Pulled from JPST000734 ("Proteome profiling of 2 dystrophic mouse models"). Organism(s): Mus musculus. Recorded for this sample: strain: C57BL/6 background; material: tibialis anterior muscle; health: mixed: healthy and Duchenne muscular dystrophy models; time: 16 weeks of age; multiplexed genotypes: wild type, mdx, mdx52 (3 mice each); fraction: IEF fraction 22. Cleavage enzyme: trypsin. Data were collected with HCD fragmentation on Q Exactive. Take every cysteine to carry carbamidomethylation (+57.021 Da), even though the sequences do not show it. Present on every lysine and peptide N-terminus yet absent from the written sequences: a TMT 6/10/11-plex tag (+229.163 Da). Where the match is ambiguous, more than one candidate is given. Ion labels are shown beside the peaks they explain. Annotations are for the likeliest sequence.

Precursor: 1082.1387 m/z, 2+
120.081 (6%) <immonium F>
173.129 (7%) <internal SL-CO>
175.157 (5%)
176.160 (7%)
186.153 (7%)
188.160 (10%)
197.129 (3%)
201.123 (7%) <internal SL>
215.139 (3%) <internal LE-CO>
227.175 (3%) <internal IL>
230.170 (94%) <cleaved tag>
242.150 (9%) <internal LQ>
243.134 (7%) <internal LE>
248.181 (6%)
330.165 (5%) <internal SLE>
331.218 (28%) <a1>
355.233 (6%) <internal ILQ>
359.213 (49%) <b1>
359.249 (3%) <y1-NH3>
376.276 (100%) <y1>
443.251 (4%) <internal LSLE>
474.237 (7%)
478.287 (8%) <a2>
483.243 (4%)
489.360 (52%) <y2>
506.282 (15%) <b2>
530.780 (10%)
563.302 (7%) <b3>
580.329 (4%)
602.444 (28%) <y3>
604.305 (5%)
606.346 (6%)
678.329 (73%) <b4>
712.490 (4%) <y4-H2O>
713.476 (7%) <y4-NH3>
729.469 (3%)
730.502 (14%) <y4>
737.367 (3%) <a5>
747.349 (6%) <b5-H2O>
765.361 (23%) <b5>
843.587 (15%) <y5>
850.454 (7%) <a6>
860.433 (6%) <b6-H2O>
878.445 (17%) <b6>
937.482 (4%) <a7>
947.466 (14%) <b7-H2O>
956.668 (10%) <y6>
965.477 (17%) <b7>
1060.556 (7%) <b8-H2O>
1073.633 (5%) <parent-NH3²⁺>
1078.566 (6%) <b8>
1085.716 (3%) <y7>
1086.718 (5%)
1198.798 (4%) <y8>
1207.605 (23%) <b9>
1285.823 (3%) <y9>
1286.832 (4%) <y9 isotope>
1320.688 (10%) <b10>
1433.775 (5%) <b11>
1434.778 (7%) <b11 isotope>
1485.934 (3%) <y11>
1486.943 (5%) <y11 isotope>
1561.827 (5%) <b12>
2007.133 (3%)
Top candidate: EFGDSLSLEILQIIK (prob. 0.99)
Mods: only the fixed ones
Molecular formula: C94[13C]8H169N19[15N]2O29
Calculated monoisotopic mass: 2162.2604 Da
Precursor error: +1.1 ppm
Intensity explained: 90%
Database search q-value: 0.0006
From protein: Signal recognition particle subunit SRP68 (Srp68, Q8BMA6)
Protein's organism: Mus musculus
Residues the ladder does not order: none